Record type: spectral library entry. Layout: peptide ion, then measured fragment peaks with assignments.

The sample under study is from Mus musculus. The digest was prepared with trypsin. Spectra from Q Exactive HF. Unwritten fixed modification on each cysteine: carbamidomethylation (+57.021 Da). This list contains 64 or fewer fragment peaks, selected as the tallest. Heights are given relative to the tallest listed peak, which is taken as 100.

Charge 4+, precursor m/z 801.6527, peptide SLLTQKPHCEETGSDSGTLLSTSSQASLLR
BEGIN PEAKS
- mz[147.113]=4
- mz[173.129]=22 a2
- mz[175.119]=20 y1
- mz[189.087]=5 int ST
- mz[201.123]=34 b2
- mz[202.083]=4
- mz[213.993]=25
- mz[228.097]=5
- mz[288.203]=17 y2
- mz[314.207]=15 b3
- mz[331.123]=4
- mz[401.287]=6 y3
- mz[415.255]=5 b4
- mz[488.319]=25 y4
- mz[543.310]=4 b5
- mz[559.357]=31 y5
- mz[573.321]=3
- mz[584.932]=4
- mz[596.033]=3
- mz[603.940]=4
- mz[622.619]=4
- mz[628.288]=12
- mz[631.622]=6
- mz[637.621]=14
- mz[643.623]=7 b18(3+)
- mz[657.879]=4
- mz[662.318]=4 b11(2+)
- mz[665.985]=17
- mz[687.415]=22 y6
- mz[704.612]=4
- mz[774.448]=57 y7
- mz[833.879]=6 b15-NH3(2+)
- mz[842.384]=29 b15(2+)
- mz[842.887]=35 b15(2+) M+1
- mz[848.429]=4
- mz[855.870]=5
- mz[861.480]=60 y8
- mz[864.878]=10
- mz[885.901]=11 b16(2+)
- mz[904.749]=5
- mz[905.910]=6
- mz[914.410]=24 b17(2+)
- mz[921.417]=5
- mz[942.928]=6
- mz[943.424]=13
- mz[947.422]=6
- mz[950.937]=6
- mz[955.932]=100 b18-H2O(2+)
- mz[962.526]=43 y9
- mz[964.938]=59 b18(2+)
- mz[979.967]=4
- mz[1004.463]=4
- mz[1008.473]=4
- mz[1012.475]=29 b19-H2O(2+)
- mz[1013.531]=25
- mz[1021.478]=30 b19(2+)
- mz[1021.978]=42 b19(2+) M+1
- mz[1031.538]=5 y10-H2O
- mz[1049.558]=86 y10
- mz[1078.522]=7
- mz[1126.617]=5
- mz[1162.645]=23 y11
- mz[1386.553]=4
- mz[2993.306]=4
END PEAKS
Confidence: 99%

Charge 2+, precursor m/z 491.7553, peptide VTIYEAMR
BEGIN PEAKS
- mz[111.092]=2
- mz[114.128]=3
- mz[120.081]=8
- mz[128.107]=23
- mz[136.076]=13 imm. Y
- mz[138.091]=3
- mz[155.118]=3
- mz[159.092]=4
- mz[173.129]=44 a2
- mz[175.119]=17 y1
- mz[183.113]=13 b2-H2O
- mz[187.144]=22 int TI-CO
- mz[197.129]=3 int TI-H2O
- mz[201.123]=31 b2
- mz[207.353]=2
- mz[210.025]=3
- mz[213.402]=10
- mz[213.416]=11
- mz[214.154]=3
- mz[215.139]=4 int TI
- mz[249.160]=11
- mz[281.088]=8
- mz[289.132]=3 y2-NH3
- mz[293.113]=4 int YE
- mz[296.197]=7 b3-H2O
- mz[335.155]=2 y5(2+)
- mz[360.169]=4 y3-NH3
- mz[377.197]=14 y3
- mz[456.677]=2
- mz[461.778]=3
- mz[482.748]=4 parent-H2O(2+)
- mz[506.239]=29 y4
- mz[669.302]=100 y5
- mz[741.358]=3
- mz[782.386]=80 y6
- mz[883.433]=36 y7
- mz[893.416]=7
END PEAKS
Confidence: 99%

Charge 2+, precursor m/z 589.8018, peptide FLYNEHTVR
BEGIN PEAKS
- mz[101.072]=4
- mz[110.072]=6 imm. H
- mz[112.088]=4 imm. R-NH3
- mz[120.081]=100 imm. F
- mz[120.086]=4
- mz[129.103]=17
- mz[130.086]=4
- mz[136.076]=48 imm. Y
- mz[147.113]=25
- mz[173.092]=11
- mz[175.119]=39 y1
- mz[181.061]=15
- mz[193.097]=22
- mz[201.087]=3
- mz[201.123]=4 int TV
- mz[215.085]=5
- mz[215.139]=3
- mz[221.092]=4
- mz[231.097]=19
- mz[233.095]=67
- mz[233.165]=71 a2
- mz[235.091]=4
- mz[244.093]=5 int NE
- mz[245.077]=4
- mz[246.156]=9
- mz[251.103]=17
- mz[260.197]=22
- mz[261.089]=19
- mz[261.160]=29 b2
- mz[278.113]=4 int YN
- mz[303.951]=5
- mz[330.166]=38
- mz[359.265]=12
- mz[375.235]=6 y3
- mz[378.194]=12 y6(2+)
- mz[446.271]=5
- mz[451.212]=10 y7-NH3(2+)
- mz[459.725]=33 y7(2+)
- mz[475.663]=27
- mz[499.750]=4
- mz[512.292]=22 y4
- mz[513.316]=4
- mz[516.267]=17 y8(2+)
- mz[520.140]=4
- mz[533.176]=12
- mz[557.263]=17
- mz[581.286]=4 parent-NH3(2+)
- mz[641.336]=14 y5
- mz[672.368]=35
- mz[673.371]=48
- mz[746.294]=5
- mz[755.380]=28 y6
- mz[787.392]=4
- mz[788.398]=6
- mz[811.298]=3
- mz[878.399]=4
- mz[899.425]=4
- mz[901.418]=6 y7-NH3
- mz[916.436]=3
- mz[917.439]=22
- mz[918.445]=79 y7
- mz[957.362]=4
- mz[997.467]=4
- mz[1031.522]=10 y8
END PEAKS
Confidence: 99%